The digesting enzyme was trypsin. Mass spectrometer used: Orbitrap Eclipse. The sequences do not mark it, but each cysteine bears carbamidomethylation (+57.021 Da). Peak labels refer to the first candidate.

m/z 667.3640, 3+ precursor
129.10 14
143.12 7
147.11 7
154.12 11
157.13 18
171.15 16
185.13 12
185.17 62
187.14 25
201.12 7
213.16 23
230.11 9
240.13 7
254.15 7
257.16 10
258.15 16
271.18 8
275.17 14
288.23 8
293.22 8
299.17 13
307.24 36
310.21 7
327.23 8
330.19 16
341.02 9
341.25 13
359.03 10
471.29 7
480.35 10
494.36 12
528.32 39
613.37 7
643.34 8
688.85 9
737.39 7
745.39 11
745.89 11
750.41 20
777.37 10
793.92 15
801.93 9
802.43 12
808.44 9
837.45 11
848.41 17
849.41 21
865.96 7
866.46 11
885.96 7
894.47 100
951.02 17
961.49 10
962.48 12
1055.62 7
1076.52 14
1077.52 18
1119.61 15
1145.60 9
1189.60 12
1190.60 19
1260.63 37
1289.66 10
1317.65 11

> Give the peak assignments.
  147.11 y1 +K
  275.17 y2 +Q
  471.29 y4 +PV
  528.32 y5 +G
  643.34 y6 +D
  688.85 y12^2
  745.39 y13^2 +L
  801.93 y14^2 +I
  837.45 y15^2 +A
  865.96 y16^2 +G
  894.47 y17^2 +G
  951.02 y18^2 +L
  213.16 b2 +VL
  129.10 y1-H2O
  257.16 y2-H2O
  258.15 y2-NH3
  885.96 y17-NH3^2
  185.17 a2
  254.15 int. GPV
  299.17 int. LGGA
  745.89 y13^2 iso1
  802.43 y14^2 iso1
  866.46 y16^2 iso1

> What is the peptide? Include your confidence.
VLGGAILGDREYIDGPVQK [0.99]

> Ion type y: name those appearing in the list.
y1, y2, y4, y5, y6, y12, y13, y14, y15, y16, y17 and y18.

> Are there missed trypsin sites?
missed=1; after R10.